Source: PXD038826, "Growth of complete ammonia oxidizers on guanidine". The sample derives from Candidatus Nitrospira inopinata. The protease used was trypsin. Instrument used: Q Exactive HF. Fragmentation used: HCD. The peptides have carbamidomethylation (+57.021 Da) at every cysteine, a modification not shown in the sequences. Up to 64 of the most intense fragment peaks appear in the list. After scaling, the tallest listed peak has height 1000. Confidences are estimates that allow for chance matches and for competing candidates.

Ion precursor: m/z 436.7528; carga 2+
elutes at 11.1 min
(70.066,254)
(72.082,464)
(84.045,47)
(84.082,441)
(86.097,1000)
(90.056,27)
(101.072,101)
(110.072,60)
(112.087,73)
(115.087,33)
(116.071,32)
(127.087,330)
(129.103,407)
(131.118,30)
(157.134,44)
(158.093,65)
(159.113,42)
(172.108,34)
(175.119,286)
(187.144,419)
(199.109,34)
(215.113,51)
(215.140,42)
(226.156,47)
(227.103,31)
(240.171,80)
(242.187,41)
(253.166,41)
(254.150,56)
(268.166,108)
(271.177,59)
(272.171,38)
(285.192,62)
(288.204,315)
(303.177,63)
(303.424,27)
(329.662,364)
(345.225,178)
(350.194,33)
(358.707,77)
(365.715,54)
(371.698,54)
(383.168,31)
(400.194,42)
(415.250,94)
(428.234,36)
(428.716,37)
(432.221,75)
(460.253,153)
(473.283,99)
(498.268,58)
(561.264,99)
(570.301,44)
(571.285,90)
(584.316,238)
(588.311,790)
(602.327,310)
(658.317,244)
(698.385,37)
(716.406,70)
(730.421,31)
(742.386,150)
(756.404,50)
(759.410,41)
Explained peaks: no ion series assigned
Peptide: unknown
Measured neutral mass: 871.491 Da